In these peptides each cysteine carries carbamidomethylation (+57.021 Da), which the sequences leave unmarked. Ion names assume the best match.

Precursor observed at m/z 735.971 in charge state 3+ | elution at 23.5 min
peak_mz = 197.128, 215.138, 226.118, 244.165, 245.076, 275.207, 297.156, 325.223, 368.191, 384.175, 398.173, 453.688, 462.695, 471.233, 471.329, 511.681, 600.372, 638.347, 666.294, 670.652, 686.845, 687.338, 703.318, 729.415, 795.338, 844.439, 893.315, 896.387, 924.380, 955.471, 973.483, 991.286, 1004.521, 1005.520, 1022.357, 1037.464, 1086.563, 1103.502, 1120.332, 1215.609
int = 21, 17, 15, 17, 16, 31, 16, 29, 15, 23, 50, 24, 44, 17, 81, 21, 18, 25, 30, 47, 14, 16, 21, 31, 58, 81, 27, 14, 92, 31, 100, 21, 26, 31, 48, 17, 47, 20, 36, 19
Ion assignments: int(PV) = 197.128 | int(ED) = 245.076 | y2 = 275.207 | int(PVK) = 325.223 | b5 = 471.233 | y4 = 471.329 | b10-H3PO4++ = 511.681 | y5 = 600.372 | y6 = 729.415 | y7 = 844.439 | b9-H3PO4 = 893.315 | y8-H2O = 955.471 | y8 = 973.483 | b9 = 991.286 | b10-H3PO4 = 1022.357 | y9 = 1086.563 | b10 = 1120.332 | y10 = 1215.609
Sequences that fit: {"AERGGS[Phospho]S[Phospho]GEELEDEEPVKK": "99%"}
Modified residues: phosphorylation on S6 and phosphorylation on S7 | Calculated mass: 2204.8876 Da | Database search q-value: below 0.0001 | Protein match: Hepatoma-derived growth factor-related protein 2 (Hdgfl2, Q3UMU9) | Position in protein: 361-379 | Taxon: Mus musculus | Order not shown by the fragments: A1-G5, S6-E9, P16-V17

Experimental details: The sample analysed here came from Mus musculus. Experimental condition: strain: C57; material: sensorimotor cortex homogenate; treatment: alpha-synuclein preformed fibrils; time: 3 months post-injection; extract: phosphopeptide enrichment (PolyMAC). The digesting enzyme was trypsin. Instrument: Orbitrap Fusion Lumos, HCD.